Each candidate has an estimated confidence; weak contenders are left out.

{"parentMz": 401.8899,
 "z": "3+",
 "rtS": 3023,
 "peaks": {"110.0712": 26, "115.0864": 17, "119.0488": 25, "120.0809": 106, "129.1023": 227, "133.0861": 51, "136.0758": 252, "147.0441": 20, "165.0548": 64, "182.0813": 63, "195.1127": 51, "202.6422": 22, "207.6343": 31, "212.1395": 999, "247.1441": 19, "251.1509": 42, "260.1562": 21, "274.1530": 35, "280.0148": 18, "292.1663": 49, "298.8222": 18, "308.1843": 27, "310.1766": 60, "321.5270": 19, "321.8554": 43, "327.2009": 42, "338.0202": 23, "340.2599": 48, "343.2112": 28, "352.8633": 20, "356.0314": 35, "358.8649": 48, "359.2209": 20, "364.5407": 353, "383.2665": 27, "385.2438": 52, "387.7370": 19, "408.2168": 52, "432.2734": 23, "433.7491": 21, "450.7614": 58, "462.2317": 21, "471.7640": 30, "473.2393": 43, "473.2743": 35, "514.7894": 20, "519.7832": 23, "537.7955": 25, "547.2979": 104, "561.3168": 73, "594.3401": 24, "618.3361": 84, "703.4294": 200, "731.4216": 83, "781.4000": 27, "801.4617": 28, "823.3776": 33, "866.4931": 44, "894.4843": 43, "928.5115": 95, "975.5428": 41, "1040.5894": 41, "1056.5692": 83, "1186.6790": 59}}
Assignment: RKFDAIYKY, probability 99%
Modified residues: none; Formula: C58H86N14O14; Calculated mass: 1202.6448 Da; Precursor error: +2.6 ppm; Bonds covered: 6 of 8; Residues whose order the peaks leave open: R1-F3
Fragment matches:
120.0809,Imm-F
136.0758,Imm-Y
182.0813,y1
207.6343,b3-H2O^2+
274.1530,b4^2+
292.1663,y2-H2O
310.1766,y2
432.2734,b3
462.2317,internal-KFDA
473.2393,y3
547.2979,b4
618.3361,b5
703.4294,a6
731.4216,b6
866.4931,a7
894.4843,b7

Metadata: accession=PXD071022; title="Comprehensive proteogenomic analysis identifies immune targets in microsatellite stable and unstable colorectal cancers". The sample was prepared from Homo sapiens. Conditions of this sample: material: primary tumor tissue (colon); clinical group: colorectal adenocarcinoma; extract: HLA class I peptides (W6/32 immunoprecipitation). The peptides were not produced by a protease digestion step. Instrument | Orbitrap Ascend.